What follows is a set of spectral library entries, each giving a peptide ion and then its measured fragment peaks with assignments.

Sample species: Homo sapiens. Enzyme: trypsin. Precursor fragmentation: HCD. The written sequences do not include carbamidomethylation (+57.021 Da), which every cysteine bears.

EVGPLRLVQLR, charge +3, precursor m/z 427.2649
112.087  11 immonium R-NH3
120.081  12
127.075  14
127.086  48 internal GP-CO
138.091  21
155.081  29 internal GP
155.117  16
156.102  15
158.092  21 y1-NH3
175.119  76 y1
183.113  306
185.164  14
201.123  165 a2
211.107  93 b2-H2O
212.637  28
229.118  12 b2
255.182  14
271.176  17 y2-NH3
288.202  39 y2
304.715  64
317.686  34 b6-H2O^2
326.546  13
332.221  161 y8^3
351.228  27 y9^3
367.245  12 internal PLR
384.246  17 y6-NH3^2
392.760  110 y6^2
398.249  16 y3-H2O
399.234  26 y3-NH3
415.260  17
416.261  176 y3
424.266  38 internal GPLR
440.790  31 y7-NH3^2
449.302  269 y7^2
489.316  17 y8-NH3^2
497.829  196 y8^2
515.330  66 y4
517.337  16
517.827  65 y9-NH3^2
526.340  1000 y9^2
537.353  15
575.874  59 y10^2
628.413  51 y5
634.366  64 b6-H2O
636.427  14
719.455  15
747.449  39 b7-H2O
764.479  20
767.489  20 y6-NH3
849.567  19
877.562  17
880.570  19 y7-NH3
Posterior probability: 0.99

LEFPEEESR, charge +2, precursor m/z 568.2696
120.075  11
120.082  155 immonium F
129.103  17
132.459  11
175.120  22 y1
197.130  31
205.718  14
207.025  21
213.994  14
215.140  496 a2
216.102  15
217.134  16
227.104  21 internal PE
236.692  16
243.135  987 b2
249.124  20
262.152  114 y2
294.953  17
335.002  26
341.063  17
345.183  38
350.986  17
353.843  17
356.154  18
373.670  37 y6^2
390.204  105 b3
391.200  36
407.026  41
425.038  29
447.205  133 y7^2
478.979  20
479.974  25
485.193  23 internal PEEE
497.058  98
520.237  41 y4
539.352  25
649.282  102 y5
666.328  34
746.336  1000 y6
893.405  480 y7
Posterior probability: 0.99